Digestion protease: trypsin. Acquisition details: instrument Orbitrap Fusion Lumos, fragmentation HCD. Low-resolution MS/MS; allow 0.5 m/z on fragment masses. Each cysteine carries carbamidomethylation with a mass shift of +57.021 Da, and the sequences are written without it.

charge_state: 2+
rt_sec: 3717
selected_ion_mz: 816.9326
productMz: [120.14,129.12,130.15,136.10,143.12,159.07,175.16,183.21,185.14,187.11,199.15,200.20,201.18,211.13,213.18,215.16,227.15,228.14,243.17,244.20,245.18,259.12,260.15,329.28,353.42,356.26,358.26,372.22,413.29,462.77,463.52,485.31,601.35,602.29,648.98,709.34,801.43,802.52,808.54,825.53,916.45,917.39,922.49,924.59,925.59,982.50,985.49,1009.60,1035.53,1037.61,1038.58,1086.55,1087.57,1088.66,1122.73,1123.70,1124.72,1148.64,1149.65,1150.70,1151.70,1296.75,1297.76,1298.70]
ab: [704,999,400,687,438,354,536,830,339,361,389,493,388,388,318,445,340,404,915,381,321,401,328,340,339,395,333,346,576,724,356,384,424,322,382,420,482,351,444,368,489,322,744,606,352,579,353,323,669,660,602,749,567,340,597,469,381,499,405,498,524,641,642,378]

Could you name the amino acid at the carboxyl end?
Arginine, symbol R.

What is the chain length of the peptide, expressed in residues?
Its length is 13 residues.

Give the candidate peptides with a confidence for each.
1. LELELLNVQENYR (0.99)

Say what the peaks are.
136.10 imm. Y
175.16 y1
215.16 a2
243.17 b2
356.26 b3
485.31 b4
709.34 y5
825.53 b7
922.49 y7
924.59 b8
925.59 b8 isotope
1035.53 y8
1148.64 y9
1149.65 y9 isotope

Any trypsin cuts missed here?
None present.

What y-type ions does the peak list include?
y1, y5, y7, y8 and y9.